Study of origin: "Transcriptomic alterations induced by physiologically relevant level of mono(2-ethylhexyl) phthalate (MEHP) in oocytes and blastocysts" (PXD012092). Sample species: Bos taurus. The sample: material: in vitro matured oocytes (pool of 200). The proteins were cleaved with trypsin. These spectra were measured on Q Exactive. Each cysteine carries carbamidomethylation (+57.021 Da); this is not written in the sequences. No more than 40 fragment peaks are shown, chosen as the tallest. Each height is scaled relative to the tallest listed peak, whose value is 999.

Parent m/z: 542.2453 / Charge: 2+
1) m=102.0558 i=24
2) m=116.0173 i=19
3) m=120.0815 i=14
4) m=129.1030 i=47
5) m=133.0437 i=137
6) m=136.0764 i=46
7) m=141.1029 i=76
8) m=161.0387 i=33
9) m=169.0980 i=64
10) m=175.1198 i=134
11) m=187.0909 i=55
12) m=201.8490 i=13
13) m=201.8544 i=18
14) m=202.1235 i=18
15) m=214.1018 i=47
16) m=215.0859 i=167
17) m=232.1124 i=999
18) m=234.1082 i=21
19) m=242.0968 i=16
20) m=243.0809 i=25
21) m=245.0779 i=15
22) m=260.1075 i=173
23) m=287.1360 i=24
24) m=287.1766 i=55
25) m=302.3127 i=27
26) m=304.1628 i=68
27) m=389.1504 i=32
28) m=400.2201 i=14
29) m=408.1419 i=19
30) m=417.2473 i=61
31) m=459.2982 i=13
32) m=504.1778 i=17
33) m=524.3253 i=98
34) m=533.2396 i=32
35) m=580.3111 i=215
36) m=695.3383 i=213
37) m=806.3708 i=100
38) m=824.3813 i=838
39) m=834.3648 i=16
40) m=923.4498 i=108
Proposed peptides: {"CVEDYIER": 0.99}
PTMs: only the fixed ones; Calculated mass: 1082.4703 Da; Precursor error: +5.3 ppm; Matched intensity: 80%; Bonds covered: 7 of 7; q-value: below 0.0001; Source protein: TACC3 protein (TACC3, A6QL93); Precursor neutral mass: 1082.476 Da; Stretches of unproven order: none
Marked peaks:
102.06  imm(E)
133.04  a1
136.08  imm(Y)
175.12  y1
232.11  a2
242.10  b2-H2O
245.08  int. ED
260.11  b2
287.14  y2-NH3
304.16  y2
389.15  b3
400.22  y3-NH3
408.14  int. EDY
417.25  y3
504.18  b4
533.24  precursor-H2O++
580.31  y4
695.34  y5
806.37  y6-H2O
824.38  y6
923.45  y7